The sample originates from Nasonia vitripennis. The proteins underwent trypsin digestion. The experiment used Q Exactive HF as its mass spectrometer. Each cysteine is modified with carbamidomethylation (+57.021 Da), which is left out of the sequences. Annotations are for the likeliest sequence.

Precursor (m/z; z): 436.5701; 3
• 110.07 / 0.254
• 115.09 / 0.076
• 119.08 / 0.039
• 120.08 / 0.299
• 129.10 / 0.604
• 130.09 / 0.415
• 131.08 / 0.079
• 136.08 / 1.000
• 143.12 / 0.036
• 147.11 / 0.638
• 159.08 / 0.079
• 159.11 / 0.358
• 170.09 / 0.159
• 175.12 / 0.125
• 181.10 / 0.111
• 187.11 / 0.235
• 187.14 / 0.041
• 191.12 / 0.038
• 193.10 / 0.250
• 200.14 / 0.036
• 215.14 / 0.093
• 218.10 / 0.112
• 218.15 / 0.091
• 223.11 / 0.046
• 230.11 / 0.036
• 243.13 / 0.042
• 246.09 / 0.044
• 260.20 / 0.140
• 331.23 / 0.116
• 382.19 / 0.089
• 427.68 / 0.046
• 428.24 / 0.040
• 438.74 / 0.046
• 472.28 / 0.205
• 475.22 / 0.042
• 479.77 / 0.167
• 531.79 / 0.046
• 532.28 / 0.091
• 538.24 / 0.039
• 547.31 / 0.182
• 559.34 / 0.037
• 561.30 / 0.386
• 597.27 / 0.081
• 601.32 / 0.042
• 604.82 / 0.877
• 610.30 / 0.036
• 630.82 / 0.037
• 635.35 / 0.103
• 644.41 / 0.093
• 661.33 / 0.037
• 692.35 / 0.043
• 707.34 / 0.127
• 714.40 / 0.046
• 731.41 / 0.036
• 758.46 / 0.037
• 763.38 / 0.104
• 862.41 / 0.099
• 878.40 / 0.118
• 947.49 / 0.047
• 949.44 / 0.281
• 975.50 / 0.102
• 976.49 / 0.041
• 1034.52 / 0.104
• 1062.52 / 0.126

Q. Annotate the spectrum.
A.
m/z 129.10: y(1)-H2O
m/z 130.09: y(1)-NH3
m/z 136.08: imm. Y
m/z 147.11: y(1)
m/z 159.11: a(2)
m/z 187.11: b(2)
m/z 260.20: y(2)
m/z 331.23: y(3)
m/z 479.77: y(9)(2+)
m/z 547.31: y(5)
m/z 561.30: y(10)(2+)
m/z 604.82: y(11)(2+)

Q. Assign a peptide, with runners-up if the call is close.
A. VSYARPSSEAIK
ID confidence: 99%

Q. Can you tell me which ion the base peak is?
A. m/z 136.08 is assigned as imm. Y, that is, the immonium ion of tyrosine.

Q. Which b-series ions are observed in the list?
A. b2.

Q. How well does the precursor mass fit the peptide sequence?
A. The computed m/z is 436.5700; the error is therefore +0.3 ppm.

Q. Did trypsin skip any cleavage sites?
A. No site was missed.